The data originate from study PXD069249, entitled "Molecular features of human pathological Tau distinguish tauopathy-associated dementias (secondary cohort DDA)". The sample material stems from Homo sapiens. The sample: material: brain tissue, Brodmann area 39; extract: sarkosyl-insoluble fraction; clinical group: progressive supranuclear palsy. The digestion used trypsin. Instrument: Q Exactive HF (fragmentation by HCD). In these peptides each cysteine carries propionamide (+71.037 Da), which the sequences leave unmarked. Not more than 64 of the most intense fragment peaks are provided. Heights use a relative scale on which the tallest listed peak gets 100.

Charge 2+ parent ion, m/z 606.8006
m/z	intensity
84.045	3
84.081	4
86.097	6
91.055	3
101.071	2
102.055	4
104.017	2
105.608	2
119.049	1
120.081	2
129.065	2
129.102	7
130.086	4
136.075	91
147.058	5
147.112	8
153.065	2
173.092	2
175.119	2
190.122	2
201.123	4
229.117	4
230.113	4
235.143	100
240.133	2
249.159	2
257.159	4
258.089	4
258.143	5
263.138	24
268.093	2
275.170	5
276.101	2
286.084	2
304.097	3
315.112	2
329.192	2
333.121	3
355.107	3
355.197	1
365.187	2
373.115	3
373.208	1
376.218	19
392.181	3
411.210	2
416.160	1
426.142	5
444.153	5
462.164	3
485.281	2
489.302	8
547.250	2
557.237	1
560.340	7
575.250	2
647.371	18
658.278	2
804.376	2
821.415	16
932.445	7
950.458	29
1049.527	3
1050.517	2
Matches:
1) YVECSALTQK - very strong, 99%
Chemical formula: C52H85N13O18S
Matched intensity: 86%
Cleavages seen: 9 of 9
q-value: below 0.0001
Peak assignments: 147.112: y1 | 275.170: y2 | 376.218: y3 | 489.302: y4 | 560.340: y5 | 647.371: y6 | 821.415: y7 | 411.210: y7++ | 950.458: y8 | 1049.527: y9 | 263.138: b2 | 392.181: b3 | 129.102: y1-H2O | 130.086: y1-NH3 | 257.159: y2-H2O | 258.143: y2-NH3 | 932.445: y8-H2O | 235.143: a2 | 201.123: internal VE-CO | 229.117: internal VE | 230.113: internal TQ | 276.101: internal EC-CO | 286.084: internal EC-H2O | 304.097: internal EC | 315.112: internal CSA-H2O | 333.121: internal CSA | 373.208: internal SALT | 462.164: internal ECSA | 84.045: E-H2O immonium | 84.081: K-NH3 immonium | 86.097: L/I immonium | 101.071: Q immonium | 102.055: E immonium | 136.075: Y immonium